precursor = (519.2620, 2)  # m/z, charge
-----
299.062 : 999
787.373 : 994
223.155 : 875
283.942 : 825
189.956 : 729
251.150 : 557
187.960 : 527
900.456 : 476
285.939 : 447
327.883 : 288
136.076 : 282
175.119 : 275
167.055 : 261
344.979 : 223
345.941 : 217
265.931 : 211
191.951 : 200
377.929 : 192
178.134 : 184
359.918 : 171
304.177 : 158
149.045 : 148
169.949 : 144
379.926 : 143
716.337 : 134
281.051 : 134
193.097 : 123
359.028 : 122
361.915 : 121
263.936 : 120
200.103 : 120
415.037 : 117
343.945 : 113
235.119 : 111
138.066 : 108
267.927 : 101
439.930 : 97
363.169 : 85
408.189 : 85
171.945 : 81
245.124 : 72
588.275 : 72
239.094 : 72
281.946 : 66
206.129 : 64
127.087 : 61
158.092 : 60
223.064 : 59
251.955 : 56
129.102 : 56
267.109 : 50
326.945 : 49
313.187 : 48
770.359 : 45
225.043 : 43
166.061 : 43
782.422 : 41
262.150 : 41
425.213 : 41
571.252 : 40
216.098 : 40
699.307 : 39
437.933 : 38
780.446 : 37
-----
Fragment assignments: 175.119 y1; 262.150 y2; 425.213 y3; 588.275 y4; 716.337 y5; 787.373 y6; 900.456 y7; 251.150 b2; 158.092 y1-NH3; 245.124 y2-NH3; 408.189 y3-NH3; 571.252 y4-NH3; 699.307 y5-NH3; 304.177 b3-H2O; 223.155 a2; 313.187 int LAQ; 363.169 int AQY; 136.076 immonium Y
Leading candidate: HLAQYYSR - very high, 99%
Theoretical neutral mass: 1036.5090 Da | Error: +0.4 ppm

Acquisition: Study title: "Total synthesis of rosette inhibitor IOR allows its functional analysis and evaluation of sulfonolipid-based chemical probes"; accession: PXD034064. Peptides were generated by digestion with trypsin.